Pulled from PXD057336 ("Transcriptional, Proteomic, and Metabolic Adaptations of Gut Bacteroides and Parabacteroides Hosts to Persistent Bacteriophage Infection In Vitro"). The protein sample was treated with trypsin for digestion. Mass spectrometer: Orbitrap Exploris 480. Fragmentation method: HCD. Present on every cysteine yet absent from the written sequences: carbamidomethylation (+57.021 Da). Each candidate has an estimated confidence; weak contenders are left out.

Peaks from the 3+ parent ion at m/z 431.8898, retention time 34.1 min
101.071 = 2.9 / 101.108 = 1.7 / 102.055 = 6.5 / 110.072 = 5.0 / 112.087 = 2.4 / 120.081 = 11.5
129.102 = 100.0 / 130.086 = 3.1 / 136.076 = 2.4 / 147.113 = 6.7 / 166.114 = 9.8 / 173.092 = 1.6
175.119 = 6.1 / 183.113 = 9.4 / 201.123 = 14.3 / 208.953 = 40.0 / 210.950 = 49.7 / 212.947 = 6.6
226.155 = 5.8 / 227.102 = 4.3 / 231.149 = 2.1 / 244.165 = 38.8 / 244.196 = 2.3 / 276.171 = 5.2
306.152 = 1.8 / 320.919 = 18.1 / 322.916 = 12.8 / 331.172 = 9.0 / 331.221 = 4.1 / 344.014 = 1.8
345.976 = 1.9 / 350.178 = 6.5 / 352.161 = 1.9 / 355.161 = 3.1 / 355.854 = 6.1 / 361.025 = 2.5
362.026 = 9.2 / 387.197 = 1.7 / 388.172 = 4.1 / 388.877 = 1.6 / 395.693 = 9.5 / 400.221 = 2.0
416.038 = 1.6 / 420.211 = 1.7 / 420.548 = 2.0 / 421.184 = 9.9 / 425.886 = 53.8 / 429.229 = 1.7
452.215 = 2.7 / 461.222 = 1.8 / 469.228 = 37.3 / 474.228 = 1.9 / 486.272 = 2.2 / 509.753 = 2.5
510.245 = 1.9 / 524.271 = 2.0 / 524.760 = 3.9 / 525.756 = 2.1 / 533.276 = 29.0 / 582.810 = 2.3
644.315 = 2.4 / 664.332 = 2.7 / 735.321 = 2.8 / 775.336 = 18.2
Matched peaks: 175.119 is y1, 331.221 is y2, 166.114 is y2++, 331.172 is y5++, 395.693 is y6++, 469.228 is y7++, 533.276 is y8++, 355.854 is y8+++, 582.810 is y9++, 388.877 is y9+++, 644.315 is y5-NH3, 524.271 is y8-H2O++, 524.760 is y8-NH3++, 486.272 is b4-H2O, 102.055 is a1, 201.123 is a2, 425.886 is prec-H2O+++, 101.071 is imm(Q), 101.108 is imm(K), 112.087 is imm(R-NH3), 120.081 is imm(F)
Peptide call: EVKFESQDRR (99%)
Mods: none | Elemental formula: C54H88N18O19 | Monoisotopic mass: 1292.6473 Da | Precursor mass error: +0.2 ppm | Measured neutral mass: 1292.648 Da | Order taken from the database: S6-D8